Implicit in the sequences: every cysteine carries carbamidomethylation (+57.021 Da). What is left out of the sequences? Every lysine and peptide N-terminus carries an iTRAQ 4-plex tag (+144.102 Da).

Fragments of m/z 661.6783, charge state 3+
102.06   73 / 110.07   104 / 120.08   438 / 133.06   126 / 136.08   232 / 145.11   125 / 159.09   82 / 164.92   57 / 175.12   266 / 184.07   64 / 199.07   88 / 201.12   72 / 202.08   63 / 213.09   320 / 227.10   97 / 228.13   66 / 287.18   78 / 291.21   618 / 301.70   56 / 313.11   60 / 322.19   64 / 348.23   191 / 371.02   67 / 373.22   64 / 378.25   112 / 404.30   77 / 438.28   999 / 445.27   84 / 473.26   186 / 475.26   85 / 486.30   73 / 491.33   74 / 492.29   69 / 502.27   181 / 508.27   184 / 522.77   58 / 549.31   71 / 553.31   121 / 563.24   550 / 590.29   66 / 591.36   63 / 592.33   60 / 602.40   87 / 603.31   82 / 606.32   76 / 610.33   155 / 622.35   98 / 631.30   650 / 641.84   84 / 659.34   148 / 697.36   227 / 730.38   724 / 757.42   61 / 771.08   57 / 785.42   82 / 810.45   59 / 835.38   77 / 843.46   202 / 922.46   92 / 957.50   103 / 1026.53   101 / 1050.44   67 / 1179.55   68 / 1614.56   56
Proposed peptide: DLEEVLNSELSGN[+0.9840]FK (prob. 0.99)
PTMs: deamidation on N13; Formula: C81[13C]6H139N19[15N]2O31; Monoisotopic mass: 1982.0088 Da; Precursor error: +2.2 ppm; Share of listed intensity explained: 54%; Cleavages seen: 12 of 14; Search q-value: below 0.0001; Protein: Annexin A13 (Anxa13, Q99JG3); Position in protein: 64-78; Precursor neutral mass: 1982.013 Da; Order taken from the database: D1-L2, S8-E9
Peak assignments:
102.06   73 [imm(E)] / 110.07   104 [unassigned] / 120.08   438 [imm(F)] / 133.06   126 [unassigned] / 136.08   232 [unassigned] / 145.11   125 [whole tag] / 159.09   82 [unassigned] / 164.92   57 [unassigned] / 175.12   266 [unassigned] / 184.07   64 [internal NS-H2O] / 199.07   88 [unassigned] / 201.12   72 [internal LS] / 202.08   63 [internal NS] / 213.09   320 [unassigned] / 227.10   97 [unassigned] / 228.13   66 [internal LN] / 287.18   78 [unassigned] / 291.21   618 [y_1] / 301.70   56 [unassigned] / 313.11   60 [unassigned] / 322.19   64 [unassigned] / 348.23   191 [unassigned] / 371.02   67 [unassigned] / 373.22   64 [b_2] / 378.25   112 [unassigned] / 404.30   77 [unassigned] / 438.28   999 [y_2] / 445.27   84 [unassigned] / 473.26   186 [unassigned] / 475.26   85 [unassigned] / 486.30   73 [unassigned] / 491.33   74 [unassigned] / 492.29   69 [unassigned] / 502.27   181 [b_3] / 508.27   184 [unassigned] / 522.77   58 [unassigned] / 549.31   71 [unassigned] / 553.31   121 [y_3] / 563.24   550 [unassigned] / 590.29   66 [unassigned] / 591.36   63 [unassigned] / 592.33   60 [y_4-H2O] / 602.40   87 [unassigned] / 603.31   82 [a_4] / 606.32   76 [unassigned] / 610.33   155 [y_4] / 622.35   98 [unassigned] / 631.30   650 [b_4] / 641.84   84 [unassigned] / 659.34   148 [unassigned] / 697.36   227 [y_5] / 730.38   724 [b_5] / 757.42   61 [unassigned] / 771.08   57 [unassigned] / 785.42   82 [unassigned] / 810.45   59 [y_6] / 835.38   77 [unassigned] / 843.46   202 [b_6] / 922.46   92 [y_7-NH3] / 957.50   103 [b_7] / 1026.53   101 [y_8] / 1050.44   67 [unassigned] / 1179.55   68 [unassigned] / 1614.56   56 [unassigned]

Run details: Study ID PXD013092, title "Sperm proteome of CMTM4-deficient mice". Sample source (organism): Mus musculus. The sample: material: sperm; itraq mix: Cmtm4 knockout and wild type. The digesting enzyme was trypsin. The experiment used Q Exactive as its mass spectrometer.